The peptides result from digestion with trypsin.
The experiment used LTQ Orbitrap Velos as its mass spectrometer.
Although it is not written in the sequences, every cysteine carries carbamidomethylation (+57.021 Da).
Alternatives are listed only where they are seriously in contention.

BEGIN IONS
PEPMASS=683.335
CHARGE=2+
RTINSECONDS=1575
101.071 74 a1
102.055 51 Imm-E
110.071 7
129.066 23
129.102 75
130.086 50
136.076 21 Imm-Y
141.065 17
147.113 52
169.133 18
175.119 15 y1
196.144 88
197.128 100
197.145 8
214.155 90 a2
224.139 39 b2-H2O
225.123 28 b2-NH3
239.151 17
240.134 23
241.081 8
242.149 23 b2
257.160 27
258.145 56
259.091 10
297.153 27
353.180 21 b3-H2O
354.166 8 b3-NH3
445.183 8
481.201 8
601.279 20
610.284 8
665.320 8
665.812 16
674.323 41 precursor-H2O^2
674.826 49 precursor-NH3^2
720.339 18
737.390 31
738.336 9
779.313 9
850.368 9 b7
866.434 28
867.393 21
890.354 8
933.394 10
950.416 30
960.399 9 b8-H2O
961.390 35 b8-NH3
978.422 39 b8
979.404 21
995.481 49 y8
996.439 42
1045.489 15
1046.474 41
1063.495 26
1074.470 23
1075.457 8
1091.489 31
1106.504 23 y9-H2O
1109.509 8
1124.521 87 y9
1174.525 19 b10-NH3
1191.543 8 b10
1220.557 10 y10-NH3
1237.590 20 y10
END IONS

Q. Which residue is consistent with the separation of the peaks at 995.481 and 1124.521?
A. Taking the difference yields 129.040, in agreement with glutamate (E), residue mass 129.043.

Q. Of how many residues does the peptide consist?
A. A total of 11 residues.

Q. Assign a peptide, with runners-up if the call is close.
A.
1. QLEQYMGQRGR | very likely

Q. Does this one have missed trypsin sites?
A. 1 in total, after R9.

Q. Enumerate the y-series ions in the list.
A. y1, y8, y9 and y10.

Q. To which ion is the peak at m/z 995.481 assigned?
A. For m/z 995.481, the assignment is y8: the last 8 residues (QYMGQRGR), charge 1+.